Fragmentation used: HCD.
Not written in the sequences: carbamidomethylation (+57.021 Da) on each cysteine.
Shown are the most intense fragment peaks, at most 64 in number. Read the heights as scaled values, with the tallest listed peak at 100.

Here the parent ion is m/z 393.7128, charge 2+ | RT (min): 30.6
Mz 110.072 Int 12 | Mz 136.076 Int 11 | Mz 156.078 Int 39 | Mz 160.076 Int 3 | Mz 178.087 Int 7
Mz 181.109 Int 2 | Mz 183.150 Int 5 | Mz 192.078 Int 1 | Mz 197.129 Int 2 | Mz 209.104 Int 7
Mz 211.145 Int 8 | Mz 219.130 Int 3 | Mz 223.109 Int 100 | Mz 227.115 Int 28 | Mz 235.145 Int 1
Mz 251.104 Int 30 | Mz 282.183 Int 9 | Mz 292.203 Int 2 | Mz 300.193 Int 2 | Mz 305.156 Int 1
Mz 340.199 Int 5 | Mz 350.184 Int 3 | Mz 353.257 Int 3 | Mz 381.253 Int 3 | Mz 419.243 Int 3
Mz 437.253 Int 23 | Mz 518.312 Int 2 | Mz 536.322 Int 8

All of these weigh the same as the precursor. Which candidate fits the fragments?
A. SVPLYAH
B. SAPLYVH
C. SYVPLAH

SYVPLAH, candidate C.

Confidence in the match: 0.99
Peak annotations: 110.072 imm(H) | 136.076 imm(Y) | 156.078 y1 | 183.150 int PL-CO | 197.129 int VP | 209.104 y2-H2O | 211.145 int PL | 219.130 y4 2+ | 223.109 a2 | 227.115 y2 | 251.104 b2 | 282.183 int PLA | 340.199 y3 | 381.253 int VPLA | 419.243 y4-H2O | 437.253 y4 | 536.322 y5